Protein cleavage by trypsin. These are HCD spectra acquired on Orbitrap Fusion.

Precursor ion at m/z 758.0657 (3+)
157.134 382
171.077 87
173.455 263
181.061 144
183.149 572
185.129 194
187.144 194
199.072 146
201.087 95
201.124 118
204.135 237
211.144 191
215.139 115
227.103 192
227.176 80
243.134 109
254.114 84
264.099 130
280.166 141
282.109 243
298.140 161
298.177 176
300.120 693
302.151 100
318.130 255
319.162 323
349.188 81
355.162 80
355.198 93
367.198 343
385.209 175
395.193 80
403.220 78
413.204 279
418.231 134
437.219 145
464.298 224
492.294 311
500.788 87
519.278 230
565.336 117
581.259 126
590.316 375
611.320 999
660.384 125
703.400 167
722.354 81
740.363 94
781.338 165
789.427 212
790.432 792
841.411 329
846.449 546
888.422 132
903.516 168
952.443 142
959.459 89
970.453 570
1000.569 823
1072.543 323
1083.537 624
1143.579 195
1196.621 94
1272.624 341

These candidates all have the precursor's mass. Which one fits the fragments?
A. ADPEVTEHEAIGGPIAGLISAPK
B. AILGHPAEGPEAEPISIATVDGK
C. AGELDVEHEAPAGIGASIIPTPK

Answer B: AILGHPAEGPEAEPISIATVDGK.

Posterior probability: 0.99
Annotation: 157.134 [a2]; 185.129 [b2]; 204.135 [y2]; 280.166 [int PIS-H2O]; 298.140 [int PAE]; 298.177 [int PIS]; 319.162 [y3]; 355.162 [int PAEG]; 418.231 [y4]; 464.298 [a5]; 492.294 [b5]; 500.788 [y10++]; 519.278 [y5]; 581.259 [int PAEGPE]; 590.316 [y6]; 660.384 [b7]; 703.400 [y7]; 789.427 [b8]; 790.432 [y8]; 846.449 [b9]; 903.516 [y9]; 1000.569 [y10]; 1072.543 [b11]; 1143.579 [b12]; 1272.624 [b13]
Probably mixed in: ESTIIETEPFGYK (2+, m/z 757.37): 318.130 [b3]; 367.198 [y3]; 611.320 [y5]; 740.363 [y6]; 841.411 [y7]; 970.453 [y8]; 1083.537 [y9]; 1196.621 [y10]